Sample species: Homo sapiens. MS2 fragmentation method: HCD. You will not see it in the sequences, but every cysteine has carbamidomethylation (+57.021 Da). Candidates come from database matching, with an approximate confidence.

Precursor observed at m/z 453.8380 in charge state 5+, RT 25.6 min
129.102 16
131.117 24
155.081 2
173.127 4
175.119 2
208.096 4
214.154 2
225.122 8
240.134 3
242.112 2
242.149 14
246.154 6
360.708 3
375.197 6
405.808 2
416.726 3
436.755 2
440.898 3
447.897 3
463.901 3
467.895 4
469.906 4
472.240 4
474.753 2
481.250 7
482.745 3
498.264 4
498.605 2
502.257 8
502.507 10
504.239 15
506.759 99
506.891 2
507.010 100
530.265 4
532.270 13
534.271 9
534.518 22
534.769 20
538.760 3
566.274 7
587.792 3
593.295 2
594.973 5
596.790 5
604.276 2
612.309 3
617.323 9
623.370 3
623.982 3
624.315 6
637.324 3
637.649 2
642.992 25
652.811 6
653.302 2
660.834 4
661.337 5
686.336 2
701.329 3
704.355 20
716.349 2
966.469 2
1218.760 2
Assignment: LQPGSPRKPPMDEKSLEEAR
Est. probability: 99%
Close rivals: none found
PTMs: none
Elemental formula: C96H161N29O32S
Monoisotopic mass: 2264.1583 Da
Mass error: -2.1 ppm
Matched intensity: 26%
Precursor neutral mass: 2264.154 Da
Order taken from the database: L1-Q2, P6-K8
Assigned peaks: 175.119 y1, 214.154 a2, 225.122 b2-17, 242.112 internal PGS, 242.149 b2, 246.154 y2, 375.197 y3, 416.726 y7^2, 467.895 y12^3, 472.240 y8-18^2, 481.250 y8^2, 504.239 y4, 538.760 y9^2, 594.973 y15^3, 604.276 y10^2, 617.323 y5, 623.982 y16^3, 642.992 y17^3, 652.811 y11^2, 686.336 y6-18, 701.329 y12^2, 704.355 y6